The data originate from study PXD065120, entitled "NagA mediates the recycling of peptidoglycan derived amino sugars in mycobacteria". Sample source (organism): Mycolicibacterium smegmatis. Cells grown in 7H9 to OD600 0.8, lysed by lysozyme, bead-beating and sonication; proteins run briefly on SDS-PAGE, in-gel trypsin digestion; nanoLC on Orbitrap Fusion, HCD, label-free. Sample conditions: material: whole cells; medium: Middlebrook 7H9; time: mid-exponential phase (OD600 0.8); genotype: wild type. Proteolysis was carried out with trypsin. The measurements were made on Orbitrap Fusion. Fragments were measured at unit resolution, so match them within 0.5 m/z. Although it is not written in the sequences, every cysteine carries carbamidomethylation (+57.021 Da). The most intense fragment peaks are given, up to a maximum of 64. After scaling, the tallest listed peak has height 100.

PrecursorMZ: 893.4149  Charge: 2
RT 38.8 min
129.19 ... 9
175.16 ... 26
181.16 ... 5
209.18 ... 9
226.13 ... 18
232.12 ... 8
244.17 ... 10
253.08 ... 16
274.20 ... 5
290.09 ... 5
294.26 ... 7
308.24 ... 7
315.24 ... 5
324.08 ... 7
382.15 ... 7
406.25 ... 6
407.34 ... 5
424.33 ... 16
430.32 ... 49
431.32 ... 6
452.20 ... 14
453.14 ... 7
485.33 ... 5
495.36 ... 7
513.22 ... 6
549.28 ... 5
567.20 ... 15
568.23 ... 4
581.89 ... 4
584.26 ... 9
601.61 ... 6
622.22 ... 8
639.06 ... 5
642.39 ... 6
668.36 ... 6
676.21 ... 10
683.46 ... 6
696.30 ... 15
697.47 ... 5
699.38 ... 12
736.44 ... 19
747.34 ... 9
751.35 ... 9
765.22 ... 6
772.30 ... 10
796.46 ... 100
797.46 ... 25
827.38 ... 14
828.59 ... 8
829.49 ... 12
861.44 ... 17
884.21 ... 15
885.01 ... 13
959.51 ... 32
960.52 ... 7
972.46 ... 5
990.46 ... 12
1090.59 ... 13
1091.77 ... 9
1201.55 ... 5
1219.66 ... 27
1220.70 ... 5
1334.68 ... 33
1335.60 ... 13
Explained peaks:
y8	796.46
y4	430.32
y12	1334.68
y9	959.51
y11	1219.66
y1	175.16
y8 M+1	797.46
y13++	736.44
b3-H2O	226.13
a5	424.33
b7	696.30
prec-H2O++	884.21
b6	567.20
b5	452.20
b8	827.38
y10	1090.59
y12 M+1	1335.60
b9	990.46
y7	699.38
b3	244.17
y10 M+1	1091.77
y9 M+1	960.52
a7	668.36
y4 M+1	431.32
y6	642.39
y2	274.20
b9-H2O	972.46
y11 M+1	1220.70
b4	315.24
b6-H2O	549.28
b7 M+1	697.47
y11-H2O	1201.55
b6 M+1	568.23
Proposed peptide: GSVAHDEMYPGPDGVVR [99%]
Modifications: none
Calculated monoisotopic mass: 1784.8152 Da
Precursor mass error: +0.0 ppm
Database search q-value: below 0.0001
Protein's organism: Mycolicibacterium smegmatis